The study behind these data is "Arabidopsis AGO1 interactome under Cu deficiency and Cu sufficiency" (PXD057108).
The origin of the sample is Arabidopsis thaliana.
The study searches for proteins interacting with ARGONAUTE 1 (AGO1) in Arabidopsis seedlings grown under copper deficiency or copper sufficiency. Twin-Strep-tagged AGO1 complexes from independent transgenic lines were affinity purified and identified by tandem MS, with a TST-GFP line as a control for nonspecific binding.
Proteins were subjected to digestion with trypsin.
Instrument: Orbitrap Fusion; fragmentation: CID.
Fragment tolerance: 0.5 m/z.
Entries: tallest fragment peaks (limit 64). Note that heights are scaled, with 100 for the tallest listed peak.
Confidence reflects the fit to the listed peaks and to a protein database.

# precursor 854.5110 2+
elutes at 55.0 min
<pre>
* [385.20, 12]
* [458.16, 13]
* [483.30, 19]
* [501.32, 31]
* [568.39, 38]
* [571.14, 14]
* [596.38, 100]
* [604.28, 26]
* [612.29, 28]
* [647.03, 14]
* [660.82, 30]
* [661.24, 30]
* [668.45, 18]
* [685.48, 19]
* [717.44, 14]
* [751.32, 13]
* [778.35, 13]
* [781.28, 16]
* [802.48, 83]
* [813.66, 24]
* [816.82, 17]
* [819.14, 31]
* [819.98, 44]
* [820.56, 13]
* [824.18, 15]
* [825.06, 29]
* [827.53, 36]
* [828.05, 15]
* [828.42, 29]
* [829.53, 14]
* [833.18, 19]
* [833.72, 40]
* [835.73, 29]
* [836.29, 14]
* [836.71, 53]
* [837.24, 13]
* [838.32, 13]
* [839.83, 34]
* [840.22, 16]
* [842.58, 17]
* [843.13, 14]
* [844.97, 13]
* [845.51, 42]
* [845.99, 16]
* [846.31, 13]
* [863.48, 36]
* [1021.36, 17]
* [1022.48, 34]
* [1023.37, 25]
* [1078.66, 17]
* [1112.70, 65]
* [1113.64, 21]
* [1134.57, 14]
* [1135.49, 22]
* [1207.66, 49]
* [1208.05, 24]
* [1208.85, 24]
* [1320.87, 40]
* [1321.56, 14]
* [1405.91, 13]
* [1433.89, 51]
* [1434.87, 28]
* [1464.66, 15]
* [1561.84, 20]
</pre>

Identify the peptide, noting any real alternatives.
VRVQLPGLSQELLQK
Confidence: confident, 99%

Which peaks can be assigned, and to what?
483.30 → b4
501.32 → y4
568.39 → a5
596.38 → b5
717.44 → b13²⁺
863.48 → b8
1078.66 → b10
1112.70 → y10
1113.64 → y10 iso1
1207.66 → b11
1320.87 → b12
1405.91 → a13
1433.89 → b13
1561.84 → b14